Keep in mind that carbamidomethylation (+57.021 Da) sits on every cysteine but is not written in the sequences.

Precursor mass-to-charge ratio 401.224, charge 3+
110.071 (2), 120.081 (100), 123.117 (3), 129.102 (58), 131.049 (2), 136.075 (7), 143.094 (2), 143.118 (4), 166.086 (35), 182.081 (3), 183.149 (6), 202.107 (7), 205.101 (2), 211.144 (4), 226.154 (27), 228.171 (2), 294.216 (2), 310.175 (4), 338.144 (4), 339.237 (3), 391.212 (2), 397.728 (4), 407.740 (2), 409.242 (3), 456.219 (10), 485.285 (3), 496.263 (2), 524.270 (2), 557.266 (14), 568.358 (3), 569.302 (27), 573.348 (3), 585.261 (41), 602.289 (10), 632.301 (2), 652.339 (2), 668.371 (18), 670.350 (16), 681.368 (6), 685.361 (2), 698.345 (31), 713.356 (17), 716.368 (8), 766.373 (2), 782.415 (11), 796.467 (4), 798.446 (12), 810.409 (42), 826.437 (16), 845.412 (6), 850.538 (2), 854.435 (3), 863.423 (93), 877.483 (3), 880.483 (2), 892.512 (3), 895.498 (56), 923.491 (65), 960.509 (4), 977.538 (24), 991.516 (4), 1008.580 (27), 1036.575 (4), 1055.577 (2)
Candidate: LPKPSRDELF
Estimated probability: 0.99
Lower-ranked matches: n/a
Mods: none; Chemical formula: C55H88N14O16; Matched intensity: 56%; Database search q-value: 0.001; Measured neutral mass: 1200.650 Da
Assignments: immonium F (120.081) | y1 (166.086) | a2 (183.149) | b2 (211.144) | b3 (339.237) | b7++ (397.728) | int. PSRD (456.219) | y8++ (496.263) | int. PSRDE (585.261) | int. PKPSRD (681.368) | int. PSRDEL (698.345) | y6 (766.373) | y7-H2O (845.412) | y7 (863.423) | a8 (895.498) | b8 (923.491) | y8 (991.516) | a9 (1008.580) | b9 (1036.575)

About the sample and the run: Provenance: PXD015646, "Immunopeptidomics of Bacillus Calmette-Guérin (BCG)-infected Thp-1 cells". Sample details: organism: Homo sapiens infected with Mycobacterium bovis BCG; strain: THP-1; material: macrophage-like cells (PMA-differentiated); treatment: infection with BCG-GFP; extract: HLA class I-bound peptides (W6/32 immunoprecipitation); fraction: pooled even HPLC fractions. Data were acquired on peptides that had not been treated with a protease. Run on Orbitrap Fusion Lumos.